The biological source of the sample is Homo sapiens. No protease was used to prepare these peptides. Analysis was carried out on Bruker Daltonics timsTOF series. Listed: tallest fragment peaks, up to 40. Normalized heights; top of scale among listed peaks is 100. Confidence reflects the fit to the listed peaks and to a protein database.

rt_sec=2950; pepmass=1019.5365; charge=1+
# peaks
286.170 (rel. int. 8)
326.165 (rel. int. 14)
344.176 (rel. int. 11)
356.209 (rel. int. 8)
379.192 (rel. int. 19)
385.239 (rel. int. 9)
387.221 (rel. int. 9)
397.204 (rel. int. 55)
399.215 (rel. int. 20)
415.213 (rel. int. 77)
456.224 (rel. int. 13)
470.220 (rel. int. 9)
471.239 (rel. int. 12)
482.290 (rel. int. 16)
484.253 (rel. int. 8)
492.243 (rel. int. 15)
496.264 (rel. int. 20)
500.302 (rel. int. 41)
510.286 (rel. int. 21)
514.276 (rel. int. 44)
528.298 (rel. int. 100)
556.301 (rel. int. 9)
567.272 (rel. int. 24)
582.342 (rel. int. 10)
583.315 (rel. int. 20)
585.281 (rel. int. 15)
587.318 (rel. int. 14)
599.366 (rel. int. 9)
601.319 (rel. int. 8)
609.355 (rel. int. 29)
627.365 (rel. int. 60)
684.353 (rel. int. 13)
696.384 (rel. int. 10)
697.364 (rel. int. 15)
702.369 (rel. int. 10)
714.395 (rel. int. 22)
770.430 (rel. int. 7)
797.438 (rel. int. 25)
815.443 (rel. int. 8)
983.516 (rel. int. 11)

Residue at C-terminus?
Tryptophan, i.e. W.

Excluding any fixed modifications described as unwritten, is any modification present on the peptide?
Nope.

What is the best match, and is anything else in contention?
ELTAIVSTW, very strong, 99%

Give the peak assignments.
492.243 = y4 | 344.176 = b3 | 415.213 = b4 | 528.298 = b5 | 627.365 = b6 | 714.395 = b7 | 815.443 = b8 | 587.318 = y5-H2O | 397.204 = b4-H2O | 510.286 = b5-H2O | 609.355 = b6-H2O | 696.384 = b7-H2O | 797.438 = b8-H2O | 387.221 = a4 | 500.302 = a5 | 599.366 = a6 | 286.170 = int LTA | 385.239 = int TAIV